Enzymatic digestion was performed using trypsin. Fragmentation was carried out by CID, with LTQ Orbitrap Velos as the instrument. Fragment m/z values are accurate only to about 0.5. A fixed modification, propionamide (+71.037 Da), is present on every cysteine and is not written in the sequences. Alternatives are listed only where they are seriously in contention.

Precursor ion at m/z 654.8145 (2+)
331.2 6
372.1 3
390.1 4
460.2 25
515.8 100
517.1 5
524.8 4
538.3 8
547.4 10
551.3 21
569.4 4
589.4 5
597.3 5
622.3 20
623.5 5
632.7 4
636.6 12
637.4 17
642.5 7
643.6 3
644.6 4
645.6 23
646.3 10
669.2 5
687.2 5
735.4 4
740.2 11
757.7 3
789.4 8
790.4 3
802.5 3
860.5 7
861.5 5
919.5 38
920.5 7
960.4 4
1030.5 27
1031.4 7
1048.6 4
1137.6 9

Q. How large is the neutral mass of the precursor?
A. 1307.614 Da, from (m/z − 1.00728) × 2.

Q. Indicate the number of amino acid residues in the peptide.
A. The peptide is 12 residues long.

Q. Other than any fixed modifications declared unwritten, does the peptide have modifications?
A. No, none to report.

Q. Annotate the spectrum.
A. 331.2: y3 +VGR | 551.3: y5 +GY | 622.3: y6 +A | 735.4: y7 +L | 919.5: y9 +PS | 460.2: y9²⁺ | 1048.6: y10 +E | 524.8: y10²⁺ | 390.1: b3 +EME | 687.2: b6 +PSL | 1030.5: y10-H2O | 515.8: y10-H2O²⁺ | 372.1: b3-H2O | 669.2: b6-H2O | 740.2: b7-H2O | 960.4: b9-H2O | 645.6: parent-H2O²⁺ | 623.5: y6 13C | 920.5: y9 13C

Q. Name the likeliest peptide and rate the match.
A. {"EMEPSLAGYVGR": 0.99}

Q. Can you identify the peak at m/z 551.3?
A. The ion at m/z 551.3 is y5, corresponding to the last 5 residues (GYVGR), charge 1+.

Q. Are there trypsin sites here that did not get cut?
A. No missed sites.

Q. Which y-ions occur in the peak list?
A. y3, y5, y6, y7, y9 and y10.